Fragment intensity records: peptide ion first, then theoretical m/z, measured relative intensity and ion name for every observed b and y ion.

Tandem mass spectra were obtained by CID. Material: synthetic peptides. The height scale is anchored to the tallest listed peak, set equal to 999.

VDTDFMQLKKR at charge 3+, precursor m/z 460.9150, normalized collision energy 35
152.111=2 "y2 2+"
175.119=28 "y1"
215.103=148 "b2"
216.158=23 "y3 2+"
272.700=11 "y4 2+"
303.214=13 "y2"
316.150=21 "b3"
336.729=10 "y5 2+"
402.250=21 "y6 2+"
431.177=33 "b4"
431.309=33 "y3"
475.784=110 "y7 2+"
533.297=102 "y8 2+"
539.766=2 "b9 2+"
544.393=6 "y4"
578.246=29 "b5"
583.821=999 "y9 2+"
603.813=18 "b10 2+"
641.335=386 "y10 2+"
672.452=5 "y5"
709.286=10 "b6"
803.492=3 "y6"
837.345=1 "b7"
950.429=1 "b8"
950.560=1 "y7"
1078.524=1 "b9"

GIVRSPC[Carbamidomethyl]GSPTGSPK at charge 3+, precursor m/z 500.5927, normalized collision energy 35
147.113=3 "y1"
166.102=1 "y3 2+"
171.113=91 "b2"
194.613=1 "y4 2+"
213.645=4 "b4 2+"
244.166=41 "y2"
245.137=4 "y5 2+"
257.161=3 "b5 2+"
270.181=24 "b3"
293.663=214 "y6 2+"
305.687=13 "b6 2+"
331.198=4 "y3"
337.179=22 "y7 2+"
365.690=10 "y8 2+"
385.703=103 "b7 2+"
388.219=16 "y4"
414.213=53 "b8 2+"
426.282=27 "b4"
445.705=10 "y9 2+"
457.729=21 "b9 2+"
494.232=16 "y10 2+"
506.256=4 "b10 2+"
513.314=21 "b5"
537.748=34 "y11 2+"
556.779=11 "b11 2+"
585.290=9 "b12 2+"
586.320=381 "y6"
610.367=5 "b6"
615.798=142 "y12 2+"
628.806=38 "b13 2+"
665.333=999 "y13 2+"
673.352=28 "y7"
677.333=6 "b14 2+"
730.373=105 "y8"
770.398=19 "b7"
827.419=17 "b8"
890.404=5 "y9"
914.451=67 "b9"
987.456=1 "y10"
1074.488=1 "y11"

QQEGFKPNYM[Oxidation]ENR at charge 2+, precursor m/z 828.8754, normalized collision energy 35
257.124=9 "b2"
289.162=72 "y2"
386.167=31 "b3"
408.206=17 "b7 2+"
418.204=12 "y3"
443.188=16 "b4"
465.227=1 "b8 2+"
470.203=19 "y7 2+"
534.251=42 "y8 2+"
565.240=29 "y4"
590.257=58 "b5"
607.785=10 "y9 2+"
620.277=5 "b10 2+"
636.296=152 "y10 2+"
700.817=229 "y11 2+"
718.352=41 "b6"
728.303=42 "y5"
815.405=10 "b7"
842.346=20 "y6"
929.448=4 "b8"
939.399=999 "y7"
1067.494=200 "y8"
1092.511=9 "b9"
1214.562=23 "y9"
1239.546=4 "b10"
1271.584=136 "y10"
1368.589=38 "b11"
1400.626=48 "y11"
1482.632=6 "b12"
1528.685=1 "y12"

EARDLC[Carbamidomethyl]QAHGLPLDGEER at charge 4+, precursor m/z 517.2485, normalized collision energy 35
175.119=42 "y1"
179.098=5 "b3 2+"
201.087=5 "b2"
217.106=12 "y3 2+"
236.611=15 "b4 2+"
245.616=81 "y4 2+"
293.153=16 "b5 2+"
303.130=281 "y5 2+"
304.162=316 "y2"
357.188=2 "b3"
359.672=5 "y6 2+"
361.166=16 "b9 3+"
373.169=14 "b6 2+"
380.173=3 "b10 3+"
398.535=2 "y11 3+"
408.198=184 "y7 2+"
417.868=158 "b11 3+"
433.204=123 "y3"
437.198=11 "b7 2+"
441.221=14 "y12 3+"
450.219=779 "b12 3+"
472.716=64 "b8 2+"
487.914=170 "b13 3+"
490.226=446 "y4"
493.251=15 "y9 2+"
494.565=59 "y13 3+"
526.256=28 "b14 3+"
532.260=9 "y14 3+"
541.246=6 "b9 2+"
545.263=49 "b15 3+"
561.781=13 "y10 2+"
569.757=21 "b10 2+"
585.299=4 "b5"
588.277=103 "b16 3+"
597.299=9 "y11 2+"
605.253=919 "y5"
622.636=32 "y16 3+"
626.299=999 "b11 2+"
631.292=8 "b17 3+"
646.315=12 "y17 3+"
661.328=26 "y12 2+"
674.825=116 "b12 2+"
718.337=44 "y6"
731.367=495 "b13 2+"
745.330=2 "b6"
788.880=217 "b14 2+"
815.389=10 "y7"
817.391=31 "b15 2+"
873.388=1 "b7"
881.912=8 "b16 2+"
928.473=2 "y8"
933.450=2 "y16 2+"
944.425=10 "b8"
1081.484=3 "b9"
1138.506=1 "b10"

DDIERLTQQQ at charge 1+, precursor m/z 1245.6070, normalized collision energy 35
403.194=2 "y3"
473.188=5 "b4"
504.241=5 "y4"
617.325=5 "y5"
629.289=32 "b5"
742.373=13 "b6"
773.426=190 "y6"
843.421=12 "b7"
902.469=17 "y7"
971.479=63 "b8"
1015.553=999 "y8"
1099.538=174 "b9"
1130.580=601 "y9"